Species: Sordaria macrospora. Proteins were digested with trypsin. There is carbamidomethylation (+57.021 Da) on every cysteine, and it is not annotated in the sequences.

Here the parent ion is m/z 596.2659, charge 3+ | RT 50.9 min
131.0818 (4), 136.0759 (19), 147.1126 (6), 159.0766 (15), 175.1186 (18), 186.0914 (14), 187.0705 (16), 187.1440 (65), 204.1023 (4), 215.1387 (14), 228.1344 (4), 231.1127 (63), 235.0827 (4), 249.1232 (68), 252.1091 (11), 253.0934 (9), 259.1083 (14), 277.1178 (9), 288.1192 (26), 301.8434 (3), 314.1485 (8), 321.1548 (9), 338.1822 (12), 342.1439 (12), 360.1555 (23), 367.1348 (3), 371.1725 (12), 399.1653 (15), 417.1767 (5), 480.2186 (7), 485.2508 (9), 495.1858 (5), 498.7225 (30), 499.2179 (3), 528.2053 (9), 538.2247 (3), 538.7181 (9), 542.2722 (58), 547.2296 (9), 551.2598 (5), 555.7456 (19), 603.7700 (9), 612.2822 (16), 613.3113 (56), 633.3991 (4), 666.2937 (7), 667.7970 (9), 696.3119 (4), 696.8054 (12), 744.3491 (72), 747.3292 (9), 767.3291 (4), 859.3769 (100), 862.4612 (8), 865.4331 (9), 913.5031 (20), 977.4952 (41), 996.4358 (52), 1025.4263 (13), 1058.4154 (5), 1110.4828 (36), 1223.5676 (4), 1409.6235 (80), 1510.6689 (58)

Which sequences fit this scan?
EFTGELNHDMAGFYR - high, 99%

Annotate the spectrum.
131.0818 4 int(TG-CO)
136.0759 19 imm Y
147.1126 6 ?
159.0766 15 int(TG)
175.1186 18 y1
186.0914 14 ?
187.0705 16 int(GE)
187.1440 65 ?
204.1023 4 ?
215.1387 14 ?
228.1344 4 int(LN)
231.1127 63 ?
235.0827 4 ?
249.1232 68 a2
252.1091 11 int(NH)
253.0934 9 int(HD)
259.1083 14 b2-H2O
277.1178 9 b2
288.1192 26 int(TGE)
301.8434 3 ?
314.1485 8 ?
321.1548 9 y2-NH3
338.1822 12 y2
342.1439 12 ?
360.1555 23 b3-H2O
367.1348 3 int(NHD)
371.1725 12 ?
399.1653 15 ?
417.1767 5 b4-H2O
480.2186 7 int(LNHD)
485.2508 9 y3
495.1858 5 ?
498.7225 30 y8^2+
499.2179 3 ?
528.2053 9 ?
538.2247 3 ?
538.7181 9 ?
542.2722 58 y4
547.2296 9 y9-NH3^2+
551.2598 5 ?
555.7456 19 y9^2+
603.7700 9 y10-NH3^2+
612.2822 16 y10^2+
613.3113 56 y5
633.3991 4 ?
666.2937 7 ?
667.7970 9 y11-H2O^2+
696.3119 4 y12-H2O^2+
696.8054 12 y12-NH3^2+
744.3491 72 y6
747.3292 9 y13-NH3^2+
767.3291 4 ?
859.3769 100 y7
862.4612 8 ?
865.4331 9 ?
913.5031 20 ?
977.4952 41 ?
996.4358 52 y8
1025.4263 13 b9-H2O
1058.4154 5 ?
1110.4828 36 y9
1223.5676 4 y10
1409.6235 80 y12
1510.6689 58 y13

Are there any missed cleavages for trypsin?
No missed sites.

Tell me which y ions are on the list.
y1, y2, y3, y4, y5, y6, y7, y8, y9, y10, y12 and y13.